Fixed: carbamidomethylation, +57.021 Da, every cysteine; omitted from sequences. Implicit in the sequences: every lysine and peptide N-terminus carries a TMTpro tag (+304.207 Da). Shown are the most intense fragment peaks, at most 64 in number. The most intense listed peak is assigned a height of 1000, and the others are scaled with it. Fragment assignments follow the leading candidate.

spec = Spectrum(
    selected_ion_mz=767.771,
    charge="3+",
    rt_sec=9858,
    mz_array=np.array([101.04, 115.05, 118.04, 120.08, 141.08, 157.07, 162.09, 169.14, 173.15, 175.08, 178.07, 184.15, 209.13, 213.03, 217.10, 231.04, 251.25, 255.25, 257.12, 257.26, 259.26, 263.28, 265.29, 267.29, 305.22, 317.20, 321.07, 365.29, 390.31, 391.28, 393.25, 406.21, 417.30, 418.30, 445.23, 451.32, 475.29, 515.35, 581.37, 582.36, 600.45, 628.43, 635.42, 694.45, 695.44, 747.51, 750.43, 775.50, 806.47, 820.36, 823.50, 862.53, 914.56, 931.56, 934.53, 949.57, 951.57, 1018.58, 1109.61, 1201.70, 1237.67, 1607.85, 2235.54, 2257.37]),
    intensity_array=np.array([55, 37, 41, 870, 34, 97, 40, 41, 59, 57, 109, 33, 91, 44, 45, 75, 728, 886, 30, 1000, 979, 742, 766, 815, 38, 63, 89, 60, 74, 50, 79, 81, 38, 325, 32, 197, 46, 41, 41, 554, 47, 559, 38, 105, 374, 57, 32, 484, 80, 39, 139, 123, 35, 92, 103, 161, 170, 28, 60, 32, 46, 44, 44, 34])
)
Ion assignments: immonium F 120.08; tag ion 305.22; a1 390.31; b1 418.30; y1 451.32; b2 515.35; y2 582.36; a3 600.45; b3 628.43; y3 695.44; a4 747.51; b4 775.50; y4-NH3 806.47; y4 823.50; b5 862.53; b6-H2O 931.56; y5-NH3 934.53; b6 949.57; y5 951.57; b7 1109.61; b8 1237.67
Ranking:
1) LPLFSSCQIQQLMK, high, 99%
Mods: only the fixed ones; Molecular formula: C91[13C]14H175N21[15N]4O27S2; Calculated monoisotopic mass: 2300.2882 Da; Share of listed intensity explained: 37%; Backbone bonds with an ion: 13 of 13; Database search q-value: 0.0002; Observed mass: 2300.291 Da

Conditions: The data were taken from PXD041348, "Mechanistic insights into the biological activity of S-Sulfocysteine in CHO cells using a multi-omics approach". organism=Cricetulus griseus. Conditions of this sample: run type: fraction series; strain: CHO-K1 GS; material: cells; extract: tryptic peptides, high pH reversed-phase fraction; fraction: fraction 4. Proteins were subjected to digestion with trypsin. Which instrument? timsTOF Pro.